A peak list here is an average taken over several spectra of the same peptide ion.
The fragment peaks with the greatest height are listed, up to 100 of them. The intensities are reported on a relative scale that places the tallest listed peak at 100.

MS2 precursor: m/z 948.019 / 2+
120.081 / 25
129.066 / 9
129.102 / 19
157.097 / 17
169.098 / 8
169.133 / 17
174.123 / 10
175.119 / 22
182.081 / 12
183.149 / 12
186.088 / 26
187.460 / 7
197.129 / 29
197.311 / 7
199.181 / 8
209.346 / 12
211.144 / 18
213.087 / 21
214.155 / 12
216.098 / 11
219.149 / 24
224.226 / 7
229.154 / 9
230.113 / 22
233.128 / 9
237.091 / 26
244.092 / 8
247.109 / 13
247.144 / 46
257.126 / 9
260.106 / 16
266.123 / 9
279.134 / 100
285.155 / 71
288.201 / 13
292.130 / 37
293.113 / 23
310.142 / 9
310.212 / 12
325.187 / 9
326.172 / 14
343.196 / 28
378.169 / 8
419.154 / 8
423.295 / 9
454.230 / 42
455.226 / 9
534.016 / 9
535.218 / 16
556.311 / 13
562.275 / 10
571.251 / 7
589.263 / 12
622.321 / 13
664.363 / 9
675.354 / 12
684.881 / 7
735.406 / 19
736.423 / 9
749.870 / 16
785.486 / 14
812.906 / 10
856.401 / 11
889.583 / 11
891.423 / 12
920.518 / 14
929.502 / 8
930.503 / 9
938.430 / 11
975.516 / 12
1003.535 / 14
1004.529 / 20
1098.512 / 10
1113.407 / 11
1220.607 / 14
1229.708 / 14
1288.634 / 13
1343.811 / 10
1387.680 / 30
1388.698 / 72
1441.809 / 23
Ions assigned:
mz,ion
237.091,y2 +SM
975.516,y9
1441.809,y14
211.144,b2 +LP
326.172,b3 +D
454.230,b4 +Q
664.363,b6 +PL
735.406,b7 +A
920.518,b9 +GK
535.218,y5-H2O
183.149,a2
455.226,b4 isotope
First choice: LPDQPLAGKPVLIQTSSM [0.90]
Calculated mass: 1894.0234 Da
Explained intensity: 15%
Backbone bonds with an ion: 7 of 17
Protein match: Quinone reductase (chrR, P0AGE6)
Residues the ladder does not order: L1-P2, P5-L6, G8-K9, P10-S16, S17-M18

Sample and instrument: This sample is of Escherichia coli origin. Peptides were fragmented with HCD.